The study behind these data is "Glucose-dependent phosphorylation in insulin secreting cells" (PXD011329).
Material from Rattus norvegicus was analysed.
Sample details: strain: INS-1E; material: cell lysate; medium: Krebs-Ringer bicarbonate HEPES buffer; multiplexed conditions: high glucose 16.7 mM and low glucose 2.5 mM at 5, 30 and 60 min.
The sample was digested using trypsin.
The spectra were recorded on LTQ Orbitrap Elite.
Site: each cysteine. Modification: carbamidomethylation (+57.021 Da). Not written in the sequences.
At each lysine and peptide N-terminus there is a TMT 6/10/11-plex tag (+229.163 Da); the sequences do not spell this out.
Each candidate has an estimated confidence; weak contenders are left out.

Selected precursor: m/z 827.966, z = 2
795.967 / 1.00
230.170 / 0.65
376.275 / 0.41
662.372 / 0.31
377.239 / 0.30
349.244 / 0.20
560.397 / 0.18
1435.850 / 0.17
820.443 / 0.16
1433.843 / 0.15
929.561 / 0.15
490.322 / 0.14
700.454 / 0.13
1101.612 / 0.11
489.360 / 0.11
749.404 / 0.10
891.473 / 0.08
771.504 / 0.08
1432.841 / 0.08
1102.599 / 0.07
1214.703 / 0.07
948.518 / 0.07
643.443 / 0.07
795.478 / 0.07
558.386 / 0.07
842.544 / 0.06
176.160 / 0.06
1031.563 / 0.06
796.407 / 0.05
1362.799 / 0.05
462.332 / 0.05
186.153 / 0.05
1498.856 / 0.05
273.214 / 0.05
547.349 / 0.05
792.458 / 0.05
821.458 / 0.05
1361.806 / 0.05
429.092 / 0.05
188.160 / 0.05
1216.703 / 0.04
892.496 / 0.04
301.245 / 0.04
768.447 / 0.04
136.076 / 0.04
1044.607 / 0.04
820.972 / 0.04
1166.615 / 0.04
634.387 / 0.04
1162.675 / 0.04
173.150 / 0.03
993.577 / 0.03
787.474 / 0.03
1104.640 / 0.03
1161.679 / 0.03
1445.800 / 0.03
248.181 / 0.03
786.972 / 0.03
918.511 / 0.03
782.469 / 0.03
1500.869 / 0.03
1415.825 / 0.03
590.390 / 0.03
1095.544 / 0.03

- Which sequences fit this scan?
  1. FLGDSAAGM[Oxidation]AIK (confidence 99%)

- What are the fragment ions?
  795.967,parent-CH4SO++
230.170,cleaved tag
376.275,y1
662.372,b4
377.239,b1
349.244,a1
560.397,y3
820.443,b6
929.561,y8-CH4SO
490.322,b2
700.454,y5-CH4SO
1101.612,y10-CH4SO
489.360,y2
749.404,b5
891.473,b7
1214.703,y11-CH4SO
462.332,a2
547.349,b3
1095.544,b9

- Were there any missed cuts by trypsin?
  It has none.

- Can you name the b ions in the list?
  b1, b2, b3, b4, b5, b6, b7 and b9.

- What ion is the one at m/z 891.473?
  m/z 891.473 is b7: the first 7 residues (FLGDSAA), charge 1+.